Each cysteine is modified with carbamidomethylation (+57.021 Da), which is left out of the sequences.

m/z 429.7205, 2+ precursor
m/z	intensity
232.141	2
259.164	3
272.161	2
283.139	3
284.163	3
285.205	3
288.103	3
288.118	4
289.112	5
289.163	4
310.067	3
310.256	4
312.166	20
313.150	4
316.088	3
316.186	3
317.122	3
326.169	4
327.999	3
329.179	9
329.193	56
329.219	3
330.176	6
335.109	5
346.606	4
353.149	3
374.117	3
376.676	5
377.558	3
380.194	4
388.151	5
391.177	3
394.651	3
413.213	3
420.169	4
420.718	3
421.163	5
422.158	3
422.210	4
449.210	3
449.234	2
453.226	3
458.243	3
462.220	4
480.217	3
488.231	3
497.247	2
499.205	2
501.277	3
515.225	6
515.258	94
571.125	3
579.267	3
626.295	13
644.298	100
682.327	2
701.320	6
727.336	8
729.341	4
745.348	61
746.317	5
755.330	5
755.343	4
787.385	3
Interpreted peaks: 232.14 -> y2; 288.12 -> int(TEG); 312.17 -> y3-NH3; 316.19 -> a3; 326.17 -> b3-H2O; 329.19 -> y3; 420.72 -> prec-H2O²⁺; 497.25 -> y5-H2O; 515.26 -> y5; 626.30 -> y6-H2O; 644.30 -> y6; 727.34 -> y7-H2O; 745.35 -> y7
Best candidate: LTEGEPGR - 99%
Modified residues: none; Chemical formula: C35H59N11O14; Monoisotopic mass: 857.4243 Da; Error: +2.5 ppm; Explained intensity: 67%; Bond coverage: 5 of 7; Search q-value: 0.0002; Taxon: Caulobacter vibrioides; Residues the ladder does not order: G4-E5, G7-R8

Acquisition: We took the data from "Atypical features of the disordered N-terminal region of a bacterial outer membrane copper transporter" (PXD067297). The sample comes from Caulobacter vibrioides NA1000. Conditions of this sample: strain: NA1000; medium: PYE. enzyme=trypsin. Instrument of acquisition: timsTOF Pro.